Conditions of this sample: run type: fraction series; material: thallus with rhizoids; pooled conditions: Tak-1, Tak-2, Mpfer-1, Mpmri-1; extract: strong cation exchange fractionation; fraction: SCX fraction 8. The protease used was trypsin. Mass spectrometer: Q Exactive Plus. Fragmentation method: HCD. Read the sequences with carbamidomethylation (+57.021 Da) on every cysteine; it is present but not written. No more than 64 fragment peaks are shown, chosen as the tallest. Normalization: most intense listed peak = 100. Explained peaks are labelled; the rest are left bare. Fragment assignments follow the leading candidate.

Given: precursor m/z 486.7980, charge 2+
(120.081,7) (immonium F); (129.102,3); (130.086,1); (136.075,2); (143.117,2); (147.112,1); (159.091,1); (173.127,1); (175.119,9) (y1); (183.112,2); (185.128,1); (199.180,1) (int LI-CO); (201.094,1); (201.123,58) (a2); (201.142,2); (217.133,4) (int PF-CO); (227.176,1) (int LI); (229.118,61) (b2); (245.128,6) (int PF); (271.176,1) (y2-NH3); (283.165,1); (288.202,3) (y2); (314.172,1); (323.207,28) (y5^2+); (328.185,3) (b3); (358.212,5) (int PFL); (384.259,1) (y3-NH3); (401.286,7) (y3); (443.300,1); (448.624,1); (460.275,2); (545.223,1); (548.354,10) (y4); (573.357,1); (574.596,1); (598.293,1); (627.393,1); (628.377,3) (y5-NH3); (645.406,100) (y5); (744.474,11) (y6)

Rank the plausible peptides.
DLVPFLIR
Confidence: high

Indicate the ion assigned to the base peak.
The annotation at m/z 645.406 is y5, which stands for the last 5 residues (PFLIR), charge 1+.